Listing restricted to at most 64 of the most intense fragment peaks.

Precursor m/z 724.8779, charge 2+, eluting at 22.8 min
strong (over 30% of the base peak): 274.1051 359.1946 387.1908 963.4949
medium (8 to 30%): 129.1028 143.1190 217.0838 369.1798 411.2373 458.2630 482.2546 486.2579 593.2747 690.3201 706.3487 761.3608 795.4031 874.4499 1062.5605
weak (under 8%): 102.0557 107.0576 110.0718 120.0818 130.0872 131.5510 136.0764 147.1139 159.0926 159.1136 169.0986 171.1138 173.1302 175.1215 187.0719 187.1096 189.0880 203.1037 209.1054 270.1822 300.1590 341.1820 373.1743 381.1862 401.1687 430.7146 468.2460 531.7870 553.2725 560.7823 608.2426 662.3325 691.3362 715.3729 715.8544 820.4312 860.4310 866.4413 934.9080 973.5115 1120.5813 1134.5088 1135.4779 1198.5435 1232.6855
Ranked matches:
* SEGIVPAPESAHAIA, probability 99%
Monoisotopic mass: 1447.7307 Da
Bond coverage: 7 of 14
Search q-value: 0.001
Order not shown by the fragments: S1-E2, P8-A11, H12-A15
Annotated peaks:
y4	411.2373
y8	795.4031
y9	866.4413
y10	963.4949
y10++	482.2546
y11	1062.5605
y11++	531.7870
y13	1232.6855
b2	217.0838
b3	274.1051
b4	387.1908
b5	486.2579
b4-H2O	369.1798
b5-H2O	468.2460
a2	189.0880
a4	359.1946
a5	458.2630
int(GI-CO)	143.1190
int(PA)	169.0986
int(GI)	171.1138
int(EG)	187.0719
int(AH)	209.1054
int(GIV)	270.1822
int(EGI)	300.1590
int(PESAHA)	593.2747
Imm-E	102.0557
Imm-H	110.0718

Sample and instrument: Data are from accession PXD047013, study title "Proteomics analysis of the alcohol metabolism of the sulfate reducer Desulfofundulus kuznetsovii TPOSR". Sample species: Desulfofundulus sp. TPOSR. Recorded for this sample: strain: TPOSR (DSM 110707); genome: GCF_011393055.1; material: cells; time: mid-exponential phase. The protein sample was treated with trypsin for digestion. Mass spectrometer Orbitrap Exploris 480, fragmentation HCD.